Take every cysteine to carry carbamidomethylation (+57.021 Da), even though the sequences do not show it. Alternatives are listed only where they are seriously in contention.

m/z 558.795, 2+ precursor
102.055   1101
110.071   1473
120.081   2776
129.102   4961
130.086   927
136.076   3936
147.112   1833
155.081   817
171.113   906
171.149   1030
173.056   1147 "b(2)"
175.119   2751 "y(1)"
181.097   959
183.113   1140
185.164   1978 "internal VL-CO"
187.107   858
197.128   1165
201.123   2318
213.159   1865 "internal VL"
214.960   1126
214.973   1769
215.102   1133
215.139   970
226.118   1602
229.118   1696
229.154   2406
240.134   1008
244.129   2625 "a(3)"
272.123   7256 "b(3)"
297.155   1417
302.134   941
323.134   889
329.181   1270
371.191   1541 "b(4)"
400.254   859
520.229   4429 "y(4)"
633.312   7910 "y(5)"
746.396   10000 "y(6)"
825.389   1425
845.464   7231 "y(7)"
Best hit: DGVVLINCAR
Confidence in the match: 99%
Mods: only the fixed ones
Molecular formula: C46H81N15O15S
Theoretical neutral mass: 1115.5757 Da
Share of listed intensity explained: 52%
Order taken from the database: D1-G2, N7-A9

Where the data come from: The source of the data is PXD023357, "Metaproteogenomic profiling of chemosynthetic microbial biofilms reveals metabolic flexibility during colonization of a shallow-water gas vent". Experimental condition: organism: microbial mat metagenome (Epsilon- and Gammaproteobacteria); material: filamentous microbial biofilm; setting: shallow-water marine gas vent, about 3 m depth; extract: total protein, Laemmli buffer and urea, in-gel trypsin digest; method: label-free nanoLC-MS/MS, C18, Q Exactive HF, data-dependent acquisition. Protein cleavage by trypsin.